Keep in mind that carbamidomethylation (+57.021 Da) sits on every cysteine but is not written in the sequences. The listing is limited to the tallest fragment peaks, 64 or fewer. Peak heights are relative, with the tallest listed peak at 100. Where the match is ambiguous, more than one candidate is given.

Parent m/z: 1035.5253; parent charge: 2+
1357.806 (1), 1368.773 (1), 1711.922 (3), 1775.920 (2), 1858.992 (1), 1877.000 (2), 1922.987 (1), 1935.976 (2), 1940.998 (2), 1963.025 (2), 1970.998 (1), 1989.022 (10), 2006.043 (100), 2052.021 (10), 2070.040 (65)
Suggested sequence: KGLYRRGEAQLLM[Oxidation]NEFE - 60%
Peak identities: 2070.040: p; 1711.922: b15-CH4SO; 1775.920: b15; 1368.773: b12-NH3; 1858.992: b16-CH4SO; 1922.987: b16

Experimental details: The biological source of the sample is Homo sapiens. Sample conditions: strain: HEK 293T cells (expression host); material: purified recombinant Sgk3 protein; extract: GluC digest. Digestion was done with Glu-C. Analysis was carried out on Q Exactive. The software merged each recognised isotope cluster into one peak at charge 1.